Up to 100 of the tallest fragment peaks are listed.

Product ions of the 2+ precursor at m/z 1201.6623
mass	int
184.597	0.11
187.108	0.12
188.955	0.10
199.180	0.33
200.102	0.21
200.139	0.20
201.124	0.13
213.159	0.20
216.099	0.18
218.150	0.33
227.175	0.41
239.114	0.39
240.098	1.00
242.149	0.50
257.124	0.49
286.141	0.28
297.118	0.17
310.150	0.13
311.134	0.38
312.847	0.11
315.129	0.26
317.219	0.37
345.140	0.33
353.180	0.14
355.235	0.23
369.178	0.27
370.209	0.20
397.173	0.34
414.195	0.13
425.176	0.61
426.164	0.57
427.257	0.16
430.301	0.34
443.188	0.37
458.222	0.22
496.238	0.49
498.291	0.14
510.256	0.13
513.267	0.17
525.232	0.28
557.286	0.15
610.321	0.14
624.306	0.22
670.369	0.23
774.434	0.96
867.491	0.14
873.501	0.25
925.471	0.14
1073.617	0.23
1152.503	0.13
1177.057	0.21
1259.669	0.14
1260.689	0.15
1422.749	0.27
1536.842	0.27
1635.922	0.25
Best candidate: LLQQADVVLYADSLVSQELVAK, probability 0.99
PTMs: none
Explained intensity: 42%
Bond coverage: 11 of 21
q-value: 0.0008
Taxon: Priestia megaterium
Precursor neutral mass: 2401.310 Da
Order not fixed by the main ion series: Q4-V8, A11-D12, S13-L14, S16-E18, A21-K22
Fragment annotation:
- 774.434: y7
- 227.175: b2
- 317.219: y3
- 443.188: internal QQAD
- 430.301: y4
- 218.150: y2
- 199.180: a2
- 345.140: internal SQE
- 286.141: internal ADV
- 1422.749: y13
- 315.129: internal QAD
- 873.501: y8
- 355.235: b3
- 1073.617: y10
- 670.369: y6-NH3
- 458.222: internal SQEL
- 200.139: y2-H2O
- 370.209: internal LQQ
- 427.257: internal DVVL
- 1259.669: y12
- 867.491: b8
- 414.195: internal QADV
- 201.124: y2-NH3

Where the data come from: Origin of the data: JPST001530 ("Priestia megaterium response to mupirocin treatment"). The sample is from Priestia megaterium NBRC 15308 = ATCC 14581. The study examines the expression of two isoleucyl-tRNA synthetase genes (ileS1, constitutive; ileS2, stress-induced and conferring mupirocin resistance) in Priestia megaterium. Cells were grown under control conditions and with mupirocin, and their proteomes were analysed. Sample details: strain: NBRC 15308 (ATCC 14581). Proteins were subjected to digestion with trypsin. Source instrument: Q Exactive.